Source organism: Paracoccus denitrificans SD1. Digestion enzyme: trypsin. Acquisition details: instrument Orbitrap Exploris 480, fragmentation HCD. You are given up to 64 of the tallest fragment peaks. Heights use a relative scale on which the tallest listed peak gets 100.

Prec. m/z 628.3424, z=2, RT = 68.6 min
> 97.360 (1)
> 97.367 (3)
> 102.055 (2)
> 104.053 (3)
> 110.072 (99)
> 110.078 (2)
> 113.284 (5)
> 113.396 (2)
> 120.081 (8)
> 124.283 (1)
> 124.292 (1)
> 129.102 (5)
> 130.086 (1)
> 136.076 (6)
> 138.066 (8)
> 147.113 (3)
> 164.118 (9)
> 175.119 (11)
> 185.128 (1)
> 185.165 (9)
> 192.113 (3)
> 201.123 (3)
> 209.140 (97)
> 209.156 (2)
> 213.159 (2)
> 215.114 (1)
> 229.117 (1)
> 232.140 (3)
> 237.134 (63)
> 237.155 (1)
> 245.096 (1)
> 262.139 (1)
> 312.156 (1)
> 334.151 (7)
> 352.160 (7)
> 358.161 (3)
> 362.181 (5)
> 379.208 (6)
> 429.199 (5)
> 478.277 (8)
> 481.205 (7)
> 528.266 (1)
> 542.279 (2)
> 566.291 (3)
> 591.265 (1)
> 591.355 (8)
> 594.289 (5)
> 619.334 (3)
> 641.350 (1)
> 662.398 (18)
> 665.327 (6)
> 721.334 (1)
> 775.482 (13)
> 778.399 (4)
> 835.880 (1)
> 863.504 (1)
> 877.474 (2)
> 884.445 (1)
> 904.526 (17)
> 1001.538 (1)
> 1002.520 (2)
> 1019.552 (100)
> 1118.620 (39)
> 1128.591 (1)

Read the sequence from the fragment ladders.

The 2+ precursor at m/z 628.3424 corresponds to a neutral mass of 1254.670 Da.

With water plus a proton (19.018) as the starting point, the y ladder from the C-terminus reads:
y1 175.119: +156.101 = R
y2 232.140: +57.021 = G
y3 379.208: +147.068 = F
y4 478.277: +99.069 = V
y5 591.355: +113.078 = L/I
y6 662.398: +71.043 = A
y7 775.482: +113.084 = L/I
y8 904.526: +129.044 = E
y9 1019.552: +115.026 = D
y10 1118.620: +99.068 = V
MH+ minus the last y ion: 137.06 = H

b-ion series, N-terminus onward, starting at 1.007 (a proton):
b2 237.134: +236.127 = a gap, perhaps H + V
b3 352.160: +115.026 = D
b4 481.205: +129.045 = E
b5 594.289: +113.084 = L/I
b6 665.327: +71.038 = A
b7 778.399: +113.072 = L/I
b8 877.474: +99.075 = V
From the last b ion up to MH+ less water: 360.19 = an unread stretch

For the matched peptide, HVDELAIVFGR, the calculated mass is 1254.672 Da. The steps do not tell L from I, so the letters chosen there are not shown by the ladders.

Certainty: confident
Ion assignments: 1019.552 [y9], 110.072 [imm. H], 209.140 [a2], 237.134 [b2], 1118.620 [y10], 662.398 [y6], 904.526 [y8], 775.482 [y7], 175.119 [y1], 185.165 [int IV-CO], 478.277 [y4], 120.081 [imm. F], 591.355 [y5], 334.151 [b3-H2O], 481.205 [b4], 352.160 [b3], 379.208 [y3], 665.327 [b6], 429.199 [int DELA], 594.289 [b5], 362.181 [y3-NH3], 778.399 [b7], 619.334 [precursor-H2O^2], 232.140 [y2], 358.161 [int DEL], 566.291 [a5], 102.055 [imm. E], 1002.520 [y9-NH3], 213.159 [int IV], 877.474 [b8], 215.114 [y2-NH3], 185.128 [int LA], 1001.538 [y9-H2O]